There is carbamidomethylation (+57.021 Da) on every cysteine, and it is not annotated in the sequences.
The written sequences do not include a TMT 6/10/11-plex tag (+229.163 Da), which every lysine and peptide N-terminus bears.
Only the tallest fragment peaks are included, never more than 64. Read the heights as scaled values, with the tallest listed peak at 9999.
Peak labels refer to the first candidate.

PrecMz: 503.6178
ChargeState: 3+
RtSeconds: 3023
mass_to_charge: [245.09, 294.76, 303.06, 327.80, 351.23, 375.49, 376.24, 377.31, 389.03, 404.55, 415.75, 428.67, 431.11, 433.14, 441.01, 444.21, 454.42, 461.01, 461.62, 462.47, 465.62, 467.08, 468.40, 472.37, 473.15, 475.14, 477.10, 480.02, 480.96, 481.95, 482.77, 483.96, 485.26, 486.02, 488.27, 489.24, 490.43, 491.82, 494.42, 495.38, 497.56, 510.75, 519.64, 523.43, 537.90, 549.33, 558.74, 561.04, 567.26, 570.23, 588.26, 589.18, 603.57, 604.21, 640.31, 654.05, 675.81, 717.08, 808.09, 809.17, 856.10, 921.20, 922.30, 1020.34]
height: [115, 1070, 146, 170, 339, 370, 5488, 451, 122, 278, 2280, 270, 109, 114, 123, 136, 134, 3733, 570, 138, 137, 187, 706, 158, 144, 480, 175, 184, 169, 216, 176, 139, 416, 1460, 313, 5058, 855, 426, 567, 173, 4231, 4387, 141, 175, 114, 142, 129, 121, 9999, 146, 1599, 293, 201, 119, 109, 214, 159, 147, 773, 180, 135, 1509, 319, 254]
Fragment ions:
- y3²⁺, 294.76
- y4²⁺, 351.23
- y1, 376.24
- y1+i, 377.31
- b5²⁺, 404.55
- b6²⁺, 461.01
- y2, 489.24
- y2+i, 490.43
- parent-H2O³⁺, 497.56
- b7²⁺, 510.75
- b8²⁺, 567.26
- y3, 588.26
- y3+i, 589.18
- b5, 808.09
- b5+i, 809.17
- b6, 921.20
- b6+i, 922.30
- b7, 1020.34
Ranked matches:
#1 TDDSCIVLK (high, 99%)
Elemental formula: C59[13C]8H115N13[15N]2O21S
Monoisotopic mass: 1507.8322 Da
Mass error: -0.4 ppm
Intensity explained: 76%
Protein's organism: Mus musculus

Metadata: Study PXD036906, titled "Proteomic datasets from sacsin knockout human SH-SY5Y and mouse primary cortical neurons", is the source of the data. The material is from Mus musculus. Proteolysis was carried out with trypsin. Fragmentation used: CID. MS2 resolution: low (0.5 m/z tolerance).